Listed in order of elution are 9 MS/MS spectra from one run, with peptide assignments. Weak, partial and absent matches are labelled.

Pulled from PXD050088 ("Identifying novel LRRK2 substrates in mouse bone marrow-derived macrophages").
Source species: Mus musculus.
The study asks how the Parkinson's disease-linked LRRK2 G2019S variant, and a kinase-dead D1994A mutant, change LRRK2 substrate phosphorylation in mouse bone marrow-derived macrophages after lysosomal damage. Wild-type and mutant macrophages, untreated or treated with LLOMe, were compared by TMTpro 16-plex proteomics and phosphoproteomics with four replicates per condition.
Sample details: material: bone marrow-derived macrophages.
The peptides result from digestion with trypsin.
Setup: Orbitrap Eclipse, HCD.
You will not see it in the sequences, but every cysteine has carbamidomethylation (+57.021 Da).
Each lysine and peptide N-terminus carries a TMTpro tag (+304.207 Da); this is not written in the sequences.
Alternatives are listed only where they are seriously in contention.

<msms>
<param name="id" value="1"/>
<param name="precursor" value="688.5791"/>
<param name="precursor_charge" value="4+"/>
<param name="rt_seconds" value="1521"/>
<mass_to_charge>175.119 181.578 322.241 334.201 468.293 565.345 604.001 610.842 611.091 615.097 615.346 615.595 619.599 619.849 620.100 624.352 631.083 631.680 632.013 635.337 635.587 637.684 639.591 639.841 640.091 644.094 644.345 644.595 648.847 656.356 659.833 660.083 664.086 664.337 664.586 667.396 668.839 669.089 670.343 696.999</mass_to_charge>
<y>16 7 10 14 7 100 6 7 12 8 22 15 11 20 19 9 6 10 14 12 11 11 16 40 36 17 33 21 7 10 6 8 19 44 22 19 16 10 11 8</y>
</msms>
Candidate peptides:
1. RHS[Phospho]PS[Phospho]PRPRAPQTSS[Phospho]PPPVR, probability 0.35
2. RHS[Phospho]PSPRPRAPQTS[Phospho]S[Phospho]PPPVR, probability 0.10
3. RHS[Phospho]PSPRPRAPQT[Phospho]SS[Phospho]PPPVR, probability 0.05
4. none of these, probability 0.50
The peaks do not settle the modification site.
Measured neutral mass: 2750.287 Da
Matched peaks for the leading candidate: 175.119 is y1, 468.293 is y4, 565.345 is y5, 667.396 is b3-H3PO4, 334.201 is b3-H3PO4++, 664.086 is parent-H3PO4++++, 664.337 is parent-H3PO4++++ M+1, 664.586 is parent-H3PO4++++ M+2

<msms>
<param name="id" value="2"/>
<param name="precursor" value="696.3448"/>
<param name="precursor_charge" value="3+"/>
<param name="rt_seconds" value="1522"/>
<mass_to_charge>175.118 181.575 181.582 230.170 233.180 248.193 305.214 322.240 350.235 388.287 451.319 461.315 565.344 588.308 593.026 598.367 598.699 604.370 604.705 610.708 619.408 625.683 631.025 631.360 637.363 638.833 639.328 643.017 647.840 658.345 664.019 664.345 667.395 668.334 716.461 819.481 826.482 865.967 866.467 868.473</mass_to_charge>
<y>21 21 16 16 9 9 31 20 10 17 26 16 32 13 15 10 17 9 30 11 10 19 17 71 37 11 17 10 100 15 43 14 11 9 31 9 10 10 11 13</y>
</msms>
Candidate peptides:
1. RPS[Phospho]RS[Phospho]RS[Phospho]PPAK, probability 0.50
2. none of these, probability 0.50
Measured neutral mass: 2086.013 Da
Matched peaks: 451.319 is y1, 619.408 is y3, 716.461 is y4, 461.315 is b1, 305.214 is tag ion

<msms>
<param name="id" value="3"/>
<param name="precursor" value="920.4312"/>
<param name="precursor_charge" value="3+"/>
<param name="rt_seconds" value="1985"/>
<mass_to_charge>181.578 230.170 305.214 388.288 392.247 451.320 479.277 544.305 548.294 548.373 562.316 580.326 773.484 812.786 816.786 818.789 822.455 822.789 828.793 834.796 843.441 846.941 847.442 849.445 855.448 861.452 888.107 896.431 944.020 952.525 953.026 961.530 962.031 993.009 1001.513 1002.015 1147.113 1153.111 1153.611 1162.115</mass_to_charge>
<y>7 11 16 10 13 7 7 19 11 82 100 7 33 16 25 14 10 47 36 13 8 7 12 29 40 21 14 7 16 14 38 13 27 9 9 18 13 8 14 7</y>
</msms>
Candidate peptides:
1. SST[Phospho]PPRQSPS[Phospho]RSSS[Phospho]PQPK, probability 0.10
2. SST[Phospho]PPRQSPSRSS[Phospho]S[Phospho]PQPK, probability 0.10
3. SST[Phospho]PPRQS[Phospho]PSRSSS[Phospho]PQPK, probability 0.10
4. SST[Phospho]PPRQSPSRS[Phospho]SS[Phospho]PQPK, probability 0.10
5. none of these, probability 0.60
The peaks do not settle the modification site.
Measured neutral mass: 2758.272 Da
Matched peaks for the leading candidate: 451.320 is y1, 548.373 is y2, 773.484 is y4, 392.247 is b1, 479.277 is b2, 1001.513 is y15-H3PO4++, 562.316 is b3-H3PO4, 305.214 is tag ion, 1002.015 is y15-H3PO4++ M+1

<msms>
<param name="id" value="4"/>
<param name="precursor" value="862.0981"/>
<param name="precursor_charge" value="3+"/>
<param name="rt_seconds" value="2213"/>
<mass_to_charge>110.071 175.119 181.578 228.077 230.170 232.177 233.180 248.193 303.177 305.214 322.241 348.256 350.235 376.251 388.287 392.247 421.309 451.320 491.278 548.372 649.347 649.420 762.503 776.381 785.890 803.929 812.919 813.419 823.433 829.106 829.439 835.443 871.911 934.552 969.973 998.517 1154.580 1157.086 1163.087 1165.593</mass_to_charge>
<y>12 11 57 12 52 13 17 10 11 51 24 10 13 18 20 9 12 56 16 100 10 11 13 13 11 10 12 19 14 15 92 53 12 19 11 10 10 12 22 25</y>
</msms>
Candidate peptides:
1. AN[Deamidated]GQENGHVRSNGDLT[Phospho]PK at M+1, probability 0.15
2. ANGQENGHVRS[Phospho]NGDLTPK at M+2, probability 0.10
3. none of these, probability 0.75
Measured neutral mass: 2583.272 Da (M+1 peak)
Matched peaks for the leading candidate: 451.320 is y1, 548.372 is y2, 376.251 is b1, 491.278 is b2, 776.381 is b12-H2O++, 348.256 is a1, 829.106 is parent-H3PO4+++, 110.071 is imm H, 305.214 is tag ion, 829.439 is parent-H3PO4+++ M+1

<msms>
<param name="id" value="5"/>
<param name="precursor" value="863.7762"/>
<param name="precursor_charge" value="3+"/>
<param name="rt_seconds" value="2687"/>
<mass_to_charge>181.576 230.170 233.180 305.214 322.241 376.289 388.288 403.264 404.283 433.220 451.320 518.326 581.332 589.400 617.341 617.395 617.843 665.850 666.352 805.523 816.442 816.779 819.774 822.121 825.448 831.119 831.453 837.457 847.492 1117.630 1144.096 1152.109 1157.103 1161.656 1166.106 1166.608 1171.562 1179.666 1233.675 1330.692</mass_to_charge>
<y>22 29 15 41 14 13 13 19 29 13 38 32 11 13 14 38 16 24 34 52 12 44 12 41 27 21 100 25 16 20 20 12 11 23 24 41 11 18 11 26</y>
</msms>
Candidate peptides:
1. VNVPEESRN[Deamidated]GETS[Phospho]PRTK, probability 0.65
2. none of these, probability 0.35
Measured neutral mass: 2588.307 Da
Matched peaks: 451.320 is y1, 805.523 is y4, 403.264 is y4++, 404.283 is b1, 518.326 is b2, 617.395 is b3, 1330.692 is b9, 665.850 is b9++, 1161.656 is y8-H3PO4, 581.332 is y8-H3PO4++, 376.289 is a1, 589.400 is a3, 831.119 is parent-H3PO4+++, 305.214 is tag ion, 666.352 is b9++ M+1

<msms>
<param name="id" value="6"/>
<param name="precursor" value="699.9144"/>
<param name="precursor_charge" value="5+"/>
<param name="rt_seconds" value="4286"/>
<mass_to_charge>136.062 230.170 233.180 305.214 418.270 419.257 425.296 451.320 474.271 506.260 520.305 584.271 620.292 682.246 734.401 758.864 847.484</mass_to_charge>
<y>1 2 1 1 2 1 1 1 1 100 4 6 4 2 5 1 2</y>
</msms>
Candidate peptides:
1. NTVDLVNTHHLHS[Phospho]S[Phospho]S[Phospho]DDEDDRLK, probability 0.30
2. NTVDLVNT[Phospho]HHLHS[Phospho]SS[Phospho]DDEDDRLK, probability 0.20
3. NTVDLVNT[Phospho]HHLHS[Phospho]S[Phospho]SDDEDDRLK, probability 0.20
4. NTVDLVNT[Phospho]HHLHSS[Phospho]S[Phospho]DDEDDRLK, probability 0.20
5. none of these, probability 0.10
The peaks do not settle the modification site.
Protein match: Serine/threonine-protein phosphatase 6 regulatory subunit 1 (Ppp6r1, Q7TSI3); Measured neutral mass: 3494.536 Da
Matched peaks for the leading candidate: 451.320 is y1, 418.270 is y4++, 419.257 is b1, 520.305 is b2, 734.401 is b4, 847.484 is b5, 305.214 is tag ion

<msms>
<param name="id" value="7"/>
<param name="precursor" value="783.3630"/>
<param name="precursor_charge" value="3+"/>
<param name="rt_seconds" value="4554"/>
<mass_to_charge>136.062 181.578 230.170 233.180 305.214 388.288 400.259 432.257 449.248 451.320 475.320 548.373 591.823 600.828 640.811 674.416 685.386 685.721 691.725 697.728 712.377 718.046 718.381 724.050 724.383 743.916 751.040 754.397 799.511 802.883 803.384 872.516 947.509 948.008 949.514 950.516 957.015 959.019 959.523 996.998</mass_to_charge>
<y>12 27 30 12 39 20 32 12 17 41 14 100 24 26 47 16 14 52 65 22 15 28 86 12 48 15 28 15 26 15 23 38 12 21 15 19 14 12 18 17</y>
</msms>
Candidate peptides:
1. GIVRS[Phospho]PCGS[Phospho]PTGS[Phospho]PK, probability 0.85
2. none of these, probability 0.15
Molecular formula: C78[13C]14H159N22[15N]4O36P3S; Precursor mass error: -1.0 ppm; Explained intensity: 34%; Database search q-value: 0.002; Protein match: E3 ubiquitin-protein ligase CBL-B (Cblb, Q3TTA7); Measured neutral mass: 2347.067 Da; Residues whose order the peaks leave open: G1-I2, V3-S5, P6-S13
Matched peaks: 451.320 is y1, 548.373 is y2, 475.320 is b2, 449.248 is b5++, 674.416 is y4-H3PO4, 872.516 is y6-H3PO4, 799.511 is b5-H3PO4, 400.259 is b5-H3PO4++, 640.811 is b9-H3PO4++, 305.214 is tag ion

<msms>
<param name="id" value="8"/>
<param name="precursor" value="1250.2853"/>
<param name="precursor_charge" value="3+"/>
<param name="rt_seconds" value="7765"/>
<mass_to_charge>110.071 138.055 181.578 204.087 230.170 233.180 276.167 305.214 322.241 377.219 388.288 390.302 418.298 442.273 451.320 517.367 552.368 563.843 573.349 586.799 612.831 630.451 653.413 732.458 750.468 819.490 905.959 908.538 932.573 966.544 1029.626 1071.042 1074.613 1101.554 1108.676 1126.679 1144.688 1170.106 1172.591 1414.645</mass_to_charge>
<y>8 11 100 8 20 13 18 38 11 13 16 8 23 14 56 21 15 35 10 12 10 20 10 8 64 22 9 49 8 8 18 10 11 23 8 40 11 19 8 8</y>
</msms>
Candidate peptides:
1. HQVRT[Phospho]PS[Phospho]PLALEDTVELSSPPLS[Phospho]PTTK, probability 0.90
Molecular formula: C143[13C]14H263N36[15N]4O58P3; Precursor mass error: -2.2 ppm; Explained intensity: 52%; Protein match: Lymphocyte-specific protein 1 (Lsp1, P19973); Measured neutral mass: 3747.834 Da; Residues whose order the peaks leave open: Q2-S19, P20-S23
Matched peaks: 451.320 is y1, 552.368 is y2, 653.413 is y3, 750.468 is y4, 612.831 is y8++, 442.273 is b1, 732.458 is y4-H2O, 819.490 is y5-H3PO4, 932.573 is y6-H3PO4, 1029.626 is y7-H3PO4, 1126.679 is y8-H3PO4, 563.843 is y8-H3PO4++, 908.538 is b5-H3PO4, 1172.591 is b7-H3PO4, 586.799 is b7-H3PO4++, 905.959 is b13-H3PO4++, 110.071 is imm H, 305.214 is tag ion

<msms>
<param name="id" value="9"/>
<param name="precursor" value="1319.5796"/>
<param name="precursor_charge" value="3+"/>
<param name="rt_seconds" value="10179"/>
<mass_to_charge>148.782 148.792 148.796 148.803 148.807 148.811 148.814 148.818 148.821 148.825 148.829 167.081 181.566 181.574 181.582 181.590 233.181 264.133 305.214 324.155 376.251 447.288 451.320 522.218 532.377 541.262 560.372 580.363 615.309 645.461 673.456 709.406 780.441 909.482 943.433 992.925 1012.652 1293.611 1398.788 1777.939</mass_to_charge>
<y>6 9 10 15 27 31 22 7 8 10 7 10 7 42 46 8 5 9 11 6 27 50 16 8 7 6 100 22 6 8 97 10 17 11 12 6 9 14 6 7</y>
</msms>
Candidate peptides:
1. AALIPAGLSDGQFYS[Phospho]PPES[Phospho]EAGS[Phospho]EEEAEEK, probability 0.70
2. AALIPAGLSDGQFY[Phospho]S[Phospho]PPESEAGS[Phospho]EEEAEEK, probability 0.05
3. none of these, probability 0.25
The peaks do not settle the modification site.
Measured neutral mass: 3955.717 Da
Matched peaks for the leading candidate: 451.320 is y1, 580.363 is y2, 709.406 is y3, 780.441 is y4, 909.482 is y5, 376.251 is b1, 447.288 is b2, 560.372 is b3, 673.456 is b4, 1398.788 is b12, 1293.611 is y9-H3PO4, 1777.939 is b15-H3PO4, 532.377 is a3, 645.461 is a4, 324.155 is int(PPE), 541.262 is int(PAGLSD), 305.214 is tag ion